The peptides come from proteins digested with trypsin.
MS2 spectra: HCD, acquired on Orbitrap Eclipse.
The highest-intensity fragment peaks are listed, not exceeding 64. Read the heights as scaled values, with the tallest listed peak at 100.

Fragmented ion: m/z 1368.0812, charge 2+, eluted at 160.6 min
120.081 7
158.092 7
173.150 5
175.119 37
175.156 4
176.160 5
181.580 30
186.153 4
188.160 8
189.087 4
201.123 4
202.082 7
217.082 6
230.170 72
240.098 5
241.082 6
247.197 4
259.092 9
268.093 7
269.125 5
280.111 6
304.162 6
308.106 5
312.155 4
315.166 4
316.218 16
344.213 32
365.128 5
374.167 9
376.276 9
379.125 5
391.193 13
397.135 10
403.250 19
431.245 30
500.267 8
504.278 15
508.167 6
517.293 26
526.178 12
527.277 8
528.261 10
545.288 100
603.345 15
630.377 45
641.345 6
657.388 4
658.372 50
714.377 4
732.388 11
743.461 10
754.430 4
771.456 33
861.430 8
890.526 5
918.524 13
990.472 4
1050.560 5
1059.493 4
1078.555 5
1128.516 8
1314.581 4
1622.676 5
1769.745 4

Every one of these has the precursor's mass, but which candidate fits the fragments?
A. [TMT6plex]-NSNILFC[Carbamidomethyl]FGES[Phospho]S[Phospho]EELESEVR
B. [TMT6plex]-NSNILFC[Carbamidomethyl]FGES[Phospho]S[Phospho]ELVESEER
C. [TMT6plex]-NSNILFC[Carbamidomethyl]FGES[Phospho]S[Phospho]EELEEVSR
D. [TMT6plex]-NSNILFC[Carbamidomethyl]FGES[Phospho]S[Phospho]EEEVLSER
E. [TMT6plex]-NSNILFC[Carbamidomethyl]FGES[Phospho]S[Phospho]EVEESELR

Option D.

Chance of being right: 99%
Annotation:
  175.119 y1
  304.162 y2
  391.193 y3
  504.278 y4
  603.345 y5
  732.388 y6
  861.430 y7
  990.472 y8
  344.213 b1
  431.245 b2
  545.288 b3
  658.372 b4
  771.456 b5
  918.524 b6
  1078.555 b7
  158.092 y1-NH3
  374.167 y3-NH3
  714.377 y6-H2O
  1059.493 y9-H3PO4
  527.277 b3-H2O
  528.261 b3-NH3
  641.345 b4-NH3
  754.430 b5-NH3
  316.218 a1
  403.250 a2
  517.293 a3
  630.377 a4
  743.461 a5
  890.526 a6
  1050.560 a7
  189.087 SE-CO internal
  201.123 LS internal
  202.082 SN internal
  217.082 SE internal
  241.082 EE-H2O internal
  259.092 EE internal
  280.111 FC[Carbamidomethyl]-CO internal
  308.106 FC[Carbamidomethyl] internal
  315.166 SNI internal
  365.128 C[Carbamidomethyl]FG internal
  120.081 imm F
  230.170 cleaved tag